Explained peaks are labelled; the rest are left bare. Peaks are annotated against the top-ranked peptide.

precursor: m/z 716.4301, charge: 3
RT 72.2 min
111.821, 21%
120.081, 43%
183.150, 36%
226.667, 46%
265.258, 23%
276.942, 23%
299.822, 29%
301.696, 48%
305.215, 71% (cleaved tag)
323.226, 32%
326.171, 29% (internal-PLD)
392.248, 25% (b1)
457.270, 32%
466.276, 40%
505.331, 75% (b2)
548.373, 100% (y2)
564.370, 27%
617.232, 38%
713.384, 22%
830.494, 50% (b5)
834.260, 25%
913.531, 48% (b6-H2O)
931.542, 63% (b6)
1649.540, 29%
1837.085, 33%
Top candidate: [+304.2071]-SLPLDTLLVDVEPK[+304.2071] (strong)
Modified residues: a TMTpro tag on the N-terminus and a TMTpro tag on K14
Chemical formula: C86[13C]14H169N17[15N]4O29
Monoisotopic mass: 2146.2746 Da
Precursor mass error: -2.9 ppm
Bonds covered: 5 of 13
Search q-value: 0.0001
From protein: Small nuclear ribonucleoprotein Sm D1 (SNRPD1, P62314)
Location: 73-86
Organism: Homo sapiens
Peptide ends: one end was not made by the enzyme
Order taken from the database: P3-D5, L7-E12, P13-K14

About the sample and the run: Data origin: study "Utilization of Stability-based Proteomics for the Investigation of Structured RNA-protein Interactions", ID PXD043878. The sample material stems from Homo sapiens. Experimental condition: strain: LNCaP; material: nuclear lysate. Peptides were generated by digestion with trypsin. The instrument in this experiment was Orbitrap Exploris 480; ions were fragmented by HCD.